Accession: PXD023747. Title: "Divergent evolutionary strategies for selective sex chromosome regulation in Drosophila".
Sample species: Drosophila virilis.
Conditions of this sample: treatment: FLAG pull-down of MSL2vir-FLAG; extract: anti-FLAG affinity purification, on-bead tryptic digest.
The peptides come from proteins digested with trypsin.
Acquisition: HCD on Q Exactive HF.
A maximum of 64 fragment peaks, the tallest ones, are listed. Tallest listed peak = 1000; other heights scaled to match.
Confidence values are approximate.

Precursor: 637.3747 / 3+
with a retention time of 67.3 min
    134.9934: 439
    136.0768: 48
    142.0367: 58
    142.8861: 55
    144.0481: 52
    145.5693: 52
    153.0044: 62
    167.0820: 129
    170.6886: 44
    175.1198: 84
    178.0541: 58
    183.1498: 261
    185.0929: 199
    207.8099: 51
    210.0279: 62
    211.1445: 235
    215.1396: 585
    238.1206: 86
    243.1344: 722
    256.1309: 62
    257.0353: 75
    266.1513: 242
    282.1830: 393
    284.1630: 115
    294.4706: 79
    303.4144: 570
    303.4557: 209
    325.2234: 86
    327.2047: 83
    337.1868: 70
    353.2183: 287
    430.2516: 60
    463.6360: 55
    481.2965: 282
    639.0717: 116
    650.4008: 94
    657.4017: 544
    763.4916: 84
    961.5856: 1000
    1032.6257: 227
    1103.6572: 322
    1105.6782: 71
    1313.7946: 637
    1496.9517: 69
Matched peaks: y(1)+ +R = 175.1198, y(4)++ +LFK = 282.1830, y(5)+ +S = 650.4008, y(6)+ +L = 763.4916, y(8)+ +PT = 961.5856, y(8)++ = 481.2965, y(9)+ +A = 1032.6257, y(10)+ +A = 1103.6572, y(12)+ +PL = 1313.7946, y(12)++ = 657.4017, b(2)+ +LE = 243.1344, a(2)+ = 215.1396, int. PS-H2O = 167.0820, int. PL-CO = 183.1498, int. PS = 185.0929, int. PL = 211.1445, int. APS-H2O = 238.1206, int. APS = 256.1309, int. PSV-H2O = 266.1513, int. PSV = 284.1630, int. PLAA = 353.2183
Call: LEAPSVPLAAPTLSLFKR (0.99)
Monoisotopic mass: 1909.1037 Da
Precursor error: -0.7 ppm
Backbone bonds with an ion: 9 of 17
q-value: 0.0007
From protein: Exosome complex component 10 homolog (Dvir\GJ23053, B4M173)
Protein positions: 630-647
Protein's organism: Drosophila virilis
Measured neutral mass: 1909.102 Da